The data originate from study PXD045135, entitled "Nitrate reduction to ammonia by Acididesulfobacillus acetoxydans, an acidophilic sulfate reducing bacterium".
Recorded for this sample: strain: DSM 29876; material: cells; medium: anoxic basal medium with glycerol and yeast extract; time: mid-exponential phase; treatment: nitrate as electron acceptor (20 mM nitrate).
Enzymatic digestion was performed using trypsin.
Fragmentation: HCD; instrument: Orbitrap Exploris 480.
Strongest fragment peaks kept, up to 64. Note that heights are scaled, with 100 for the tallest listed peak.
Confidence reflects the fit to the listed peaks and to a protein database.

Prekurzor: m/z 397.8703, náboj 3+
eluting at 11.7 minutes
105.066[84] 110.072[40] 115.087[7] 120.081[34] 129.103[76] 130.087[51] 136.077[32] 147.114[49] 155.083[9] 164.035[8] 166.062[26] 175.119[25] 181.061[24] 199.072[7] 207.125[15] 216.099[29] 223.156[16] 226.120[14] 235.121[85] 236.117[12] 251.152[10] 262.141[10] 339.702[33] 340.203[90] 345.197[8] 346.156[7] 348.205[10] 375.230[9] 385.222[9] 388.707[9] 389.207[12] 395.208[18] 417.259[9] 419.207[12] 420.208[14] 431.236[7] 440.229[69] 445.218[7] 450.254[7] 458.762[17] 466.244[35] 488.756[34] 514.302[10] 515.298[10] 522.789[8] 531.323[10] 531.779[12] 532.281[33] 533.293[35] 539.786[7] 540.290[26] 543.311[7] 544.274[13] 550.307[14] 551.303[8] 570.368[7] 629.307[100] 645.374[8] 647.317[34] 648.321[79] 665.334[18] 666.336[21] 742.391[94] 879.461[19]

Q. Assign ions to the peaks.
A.
| m/z | ion |
|---|---|
| 110.072 | immonium H |
| 136.077 | immonium Y |
| 175.119 | y1 |
| 199.072 | b2-NH3 |
| 216.099 | b2 |
| 348.205 | int. PHI |
| 395.208 | y3 |
| 440.229 | y7^2 |
| 466.244 | y4 |
| 488.756 | y8^2 |
| 544.274 | y9-NH3^2 |
| 629.307 | y5 |
| 742.391 | y6 |

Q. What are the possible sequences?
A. SQPHIYAGYR
Match confidence: very high
Could also be: -

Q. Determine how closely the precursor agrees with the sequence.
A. The calculated m/z is 397.8684, so the error is +4.9 ppm.